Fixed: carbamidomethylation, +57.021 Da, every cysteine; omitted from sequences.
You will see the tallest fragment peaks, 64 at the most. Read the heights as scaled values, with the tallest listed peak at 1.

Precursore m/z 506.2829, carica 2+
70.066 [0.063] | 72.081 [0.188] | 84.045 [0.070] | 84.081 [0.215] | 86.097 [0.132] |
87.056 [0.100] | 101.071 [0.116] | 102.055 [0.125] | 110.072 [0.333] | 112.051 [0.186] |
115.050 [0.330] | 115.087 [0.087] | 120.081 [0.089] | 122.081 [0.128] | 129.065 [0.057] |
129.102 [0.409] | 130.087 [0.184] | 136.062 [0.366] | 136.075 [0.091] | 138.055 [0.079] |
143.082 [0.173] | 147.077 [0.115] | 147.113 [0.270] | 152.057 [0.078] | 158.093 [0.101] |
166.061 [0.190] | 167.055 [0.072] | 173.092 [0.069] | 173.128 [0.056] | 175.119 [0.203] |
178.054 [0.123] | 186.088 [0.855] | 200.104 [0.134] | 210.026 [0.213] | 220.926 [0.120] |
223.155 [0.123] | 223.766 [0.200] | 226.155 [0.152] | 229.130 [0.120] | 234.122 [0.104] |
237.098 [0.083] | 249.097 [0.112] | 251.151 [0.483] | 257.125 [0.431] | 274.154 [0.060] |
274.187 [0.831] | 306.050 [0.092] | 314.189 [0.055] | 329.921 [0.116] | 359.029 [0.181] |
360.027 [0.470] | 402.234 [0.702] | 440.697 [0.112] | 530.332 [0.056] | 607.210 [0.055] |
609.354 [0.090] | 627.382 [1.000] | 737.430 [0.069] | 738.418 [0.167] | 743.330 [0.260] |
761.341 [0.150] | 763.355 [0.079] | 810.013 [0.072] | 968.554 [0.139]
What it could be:
1) [+43.0058]-AAAQPKPASK	80%
Precursor neutral mass: 1010.551 Da
Annotated peaks: {"imm(P)": 70.066, "imm(Q-NH3)": 84.045, "imm(K-NH3)": 84.081, "a1": 87.056, "imm(Q)": 101.071, "b1": 115.050, "y1-H2O": 129.102, "y1-NH3": 130.087, "y1": 147.113, "a2": 158.093, "b2": 186.088, "a3": 229.130, "b3": 257.125, "y4": 402.234, "y5": 530.332, "y6": 627.382, "y7-H2O": 737.430, "y7-NH3": 738.418}

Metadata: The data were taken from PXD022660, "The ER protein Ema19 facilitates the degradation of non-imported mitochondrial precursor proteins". Species listed for the study: Chlamydomonas reinhardtii and Saccharomyces cerevisiae. Sample conditions: material: cell lysate; medium: full medium with 2% glucose; extract: GFP-Trap co-immunoprecipitation, on-bead tryptic digest. Peptides were produced with trypsin as the protease. The instrument was Q Exactive HF. Where isotope peaks gave a fragment's charge, it was converted to its singly charged m/z.